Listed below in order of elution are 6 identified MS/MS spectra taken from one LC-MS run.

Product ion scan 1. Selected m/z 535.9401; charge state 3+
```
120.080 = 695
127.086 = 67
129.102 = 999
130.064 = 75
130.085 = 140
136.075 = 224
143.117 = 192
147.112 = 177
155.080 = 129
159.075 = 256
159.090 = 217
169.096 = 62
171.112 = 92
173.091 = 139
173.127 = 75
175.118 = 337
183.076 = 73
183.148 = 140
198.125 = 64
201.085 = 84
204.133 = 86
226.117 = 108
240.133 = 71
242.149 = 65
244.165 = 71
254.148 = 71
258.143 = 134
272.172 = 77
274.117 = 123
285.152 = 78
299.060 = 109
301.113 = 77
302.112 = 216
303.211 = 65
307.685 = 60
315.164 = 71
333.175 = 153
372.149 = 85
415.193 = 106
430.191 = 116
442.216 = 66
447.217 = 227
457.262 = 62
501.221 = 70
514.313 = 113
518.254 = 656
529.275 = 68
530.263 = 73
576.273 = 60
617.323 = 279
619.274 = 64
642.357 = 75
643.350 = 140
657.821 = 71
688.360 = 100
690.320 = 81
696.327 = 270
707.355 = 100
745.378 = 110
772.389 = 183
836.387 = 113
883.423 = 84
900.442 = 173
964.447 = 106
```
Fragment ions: 175.118 is y1, 303.211 is y2, 836.387 is y6, 964.447 is y7, 529.275 is b4, 642.357 is b5, 643.350 is y5-CH4SO, 690.320 is y5-NH3, 772.389 is y6-CH4SO, 530.263 is precursor-NH3^3+, 159.090 is immonium W
Assignment: KVDWLQEEM(ox)QKR [highly likely, 90%]
Protein: RNA helicase (PTTT1_LOCUS44432, A0A8J9X627)

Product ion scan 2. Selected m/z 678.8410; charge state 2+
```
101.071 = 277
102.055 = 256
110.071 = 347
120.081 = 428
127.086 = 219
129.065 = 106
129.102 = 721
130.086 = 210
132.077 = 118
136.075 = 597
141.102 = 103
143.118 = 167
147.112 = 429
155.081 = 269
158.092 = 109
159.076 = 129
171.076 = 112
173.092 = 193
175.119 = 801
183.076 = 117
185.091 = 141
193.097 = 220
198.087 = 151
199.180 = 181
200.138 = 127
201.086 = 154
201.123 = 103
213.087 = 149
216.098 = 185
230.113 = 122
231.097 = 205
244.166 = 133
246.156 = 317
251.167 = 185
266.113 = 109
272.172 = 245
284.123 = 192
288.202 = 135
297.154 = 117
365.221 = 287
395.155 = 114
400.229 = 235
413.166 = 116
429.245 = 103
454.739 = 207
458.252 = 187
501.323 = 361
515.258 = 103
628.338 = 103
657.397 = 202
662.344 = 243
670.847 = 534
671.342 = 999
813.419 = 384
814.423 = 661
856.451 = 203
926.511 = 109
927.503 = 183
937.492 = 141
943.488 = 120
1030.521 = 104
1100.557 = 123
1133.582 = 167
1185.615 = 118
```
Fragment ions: 175.119 is y1, 272.172 is y2, 400.229 is y3, 515.258 is y4, 628.338 is y5, 813.419 is y7, 926.511 is y8, 201.086 is b2, 158.092 is y1-NH3, 183.076 is b2-H2O, 284.123 is b3-H2O, 413.166 is b4-H2O, 102.055 is a1, 173.092 is a2, 101.071 is immonium Q
Assignment: EATEIGQLDQPR [almost certain, 99%]
Protein: Uncharacterized protein (PTTT1_LOCUS14050, A0A8J9T9G9)

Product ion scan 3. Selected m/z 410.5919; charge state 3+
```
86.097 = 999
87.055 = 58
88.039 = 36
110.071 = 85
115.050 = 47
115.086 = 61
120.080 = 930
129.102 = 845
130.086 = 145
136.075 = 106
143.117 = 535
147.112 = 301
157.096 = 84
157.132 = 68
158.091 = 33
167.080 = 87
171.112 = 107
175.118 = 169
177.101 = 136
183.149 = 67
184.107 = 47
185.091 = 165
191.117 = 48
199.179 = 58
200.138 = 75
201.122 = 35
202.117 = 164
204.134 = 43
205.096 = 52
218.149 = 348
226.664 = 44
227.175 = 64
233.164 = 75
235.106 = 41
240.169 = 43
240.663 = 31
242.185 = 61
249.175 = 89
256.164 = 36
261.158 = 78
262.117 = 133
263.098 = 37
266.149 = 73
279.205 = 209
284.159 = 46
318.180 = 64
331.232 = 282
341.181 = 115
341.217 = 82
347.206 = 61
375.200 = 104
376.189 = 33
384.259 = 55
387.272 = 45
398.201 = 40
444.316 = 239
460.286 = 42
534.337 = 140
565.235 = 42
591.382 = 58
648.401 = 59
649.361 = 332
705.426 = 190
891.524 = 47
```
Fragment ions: 147.112 is y1, 218.149 is y2, 331.232 is y3, 157.096 is b3^2+, 129.102 is y1-H2O, 130.086 is y1-NH3, 200.138 is y2-H2O, 201.122 is y2-NH3, 86.097 is immonium L/I
Assignment: KPSIM(ox)VVKLAK [highly likely, 85%]
Protein: Ammonium transporter (PHATRDRAFT_bd972, B7S4J0)

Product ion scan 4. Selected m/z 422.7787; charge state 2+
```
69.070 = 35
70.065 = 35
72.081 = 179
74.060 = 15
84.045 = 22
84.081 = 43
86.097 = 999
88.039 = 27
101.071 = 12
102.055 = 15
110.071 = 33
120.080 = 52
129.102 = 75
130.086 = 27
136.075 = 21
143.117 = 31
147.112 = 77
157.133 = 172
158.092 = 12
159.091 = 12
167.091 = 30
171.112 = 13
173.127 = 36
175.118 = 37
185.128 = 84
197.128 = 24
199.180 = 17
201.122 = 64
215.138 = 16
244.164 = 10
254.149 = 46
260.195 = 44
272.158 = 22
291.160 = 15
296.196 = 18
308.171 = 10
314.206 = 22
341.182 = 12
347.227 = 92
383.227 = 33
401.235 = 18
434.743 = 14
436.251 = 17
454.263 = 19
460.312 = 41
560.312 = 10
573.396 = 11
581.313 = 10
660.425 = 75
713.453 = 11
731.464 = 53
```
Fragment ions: 147.112 is y1, 260.195 is y2, 347.227 is y3, 460.312 is y4, 573.396 is y5, 660.425 is y6, 731.464 is y7, 185.128 is b2, 272.158 is b3, 129.102 is y1-H2O, 130.086 is y1-NH3, 713.453 is y7-H2O, 254.149 is b3-H2O, 157.133 is a2, 244.164 is a3, 173.127 is int(SL-CO), 201.122 is int(SL), 296.196 is int(SLI-H2O), 314.206 is int(SLI), 401.235 is int(SLIS), 84.081 is immonium K-NH3, 86.097 is immonium L/I
Assignment: IASLISLK [almost certain, 99%]
Protein: Ribosomal protein S11 (rps11, F1DGP5)

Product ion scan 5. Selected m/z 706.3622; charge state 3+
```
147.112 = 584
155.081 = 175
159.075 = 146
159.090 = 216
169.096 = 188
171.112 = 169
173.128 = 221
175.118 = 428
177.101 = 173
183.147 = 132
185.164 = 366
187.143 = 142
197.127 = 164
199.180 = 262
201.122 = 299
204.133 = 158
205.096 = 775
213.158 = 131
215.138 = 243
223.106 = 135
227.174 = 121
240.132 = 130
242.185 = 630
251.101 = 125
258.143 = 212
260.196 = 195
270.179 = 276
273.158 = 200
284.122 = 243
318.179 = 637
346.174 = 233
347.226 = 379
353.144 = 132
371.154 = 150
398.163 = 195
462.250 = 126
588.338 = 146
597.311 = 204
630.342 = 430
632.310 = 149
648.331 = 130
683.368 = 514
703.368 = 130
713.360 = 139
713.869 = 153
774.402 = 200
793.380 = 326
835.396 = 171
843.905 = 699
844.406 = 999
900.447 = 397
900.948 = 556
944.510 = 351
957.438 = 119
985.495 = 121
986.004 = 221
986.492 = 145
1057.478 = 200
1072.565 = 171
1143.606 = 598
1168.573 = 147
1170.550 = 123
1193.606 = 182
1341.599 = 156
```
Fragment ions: 147.112 is y1, 260.196 is y2, 347.226 is y3, 462.250 is y4, 630.342 is y6, 1168.573 is y12, 713.360 is y14^2+, 843.905 is y16^2+, 900.447 is y17^2+, 985.495 is y19^2+, 205.096 is b2, 318.179 is b3, 793.380 is b7, 242.185 is y2-H2O, 258.143 is y5-H2O^2+, 835.396 is y16-NH3^2+, 177.101 is a2, 284.122 is int(PEG), 371.154 is int(PADS), 844.406 is y16^2+ M+1, 900.948 is y17^2+ M+1, 986.004 is y19^2+ M+1
Assignment: FGLLTC(cam)TRPEGPGTPADSLK [almost certain, 99%]
Protein: Methyltransferase type 11 domain-containing protein (PTTT1_LOCUS12917, A0A8J9X0S4)

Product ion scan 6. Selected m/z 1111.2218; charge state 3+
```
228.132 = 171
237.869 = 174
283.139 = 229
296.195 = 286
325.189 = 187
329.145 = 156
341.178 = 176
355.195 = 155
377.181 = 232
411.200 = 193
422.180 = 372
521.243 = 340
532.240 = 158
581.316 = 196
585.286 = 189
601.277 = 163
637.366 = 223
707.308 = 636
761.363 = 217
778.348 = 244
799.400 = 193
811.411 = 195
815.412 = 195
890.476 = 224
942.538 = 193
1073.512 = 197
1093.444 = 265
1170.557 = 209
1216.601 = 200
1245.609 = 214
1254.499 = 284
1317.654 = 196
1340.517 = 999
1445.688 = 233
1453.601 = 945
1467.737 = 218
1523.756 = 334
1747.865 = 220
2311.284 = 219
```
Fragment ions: 422.180 is y3, 521.243 is y4, 707.308 is y6, 778.348 is y7, 1093.444 is y10, 1340.517 is y12, 1453.601 is y13, 1317.654 is y25^2+, 283.139 is int(PGQ), 329.145 is int(EAAG), 355.195 is int(VTPG), 411.200 is int(PGQQ), 637.366 is int(PGQQIL)
Assignment: SVTPGQQILVADGSLVLTVLSC(cam)DEAAGEVSC(cam)R [highly likely, 90%]
Protein: Pyruvate kinase (PK2, Q2TSW9)

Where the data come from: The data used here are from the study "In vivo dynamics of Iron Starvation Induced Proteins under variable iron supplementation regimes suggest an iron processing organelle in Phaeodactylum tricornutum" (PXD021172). Origin (species): Phaeodactylum tricornutum. Experimental condition: material: cells. Protease for the digest: trypsin. Data were collected on Q Exactive Plus.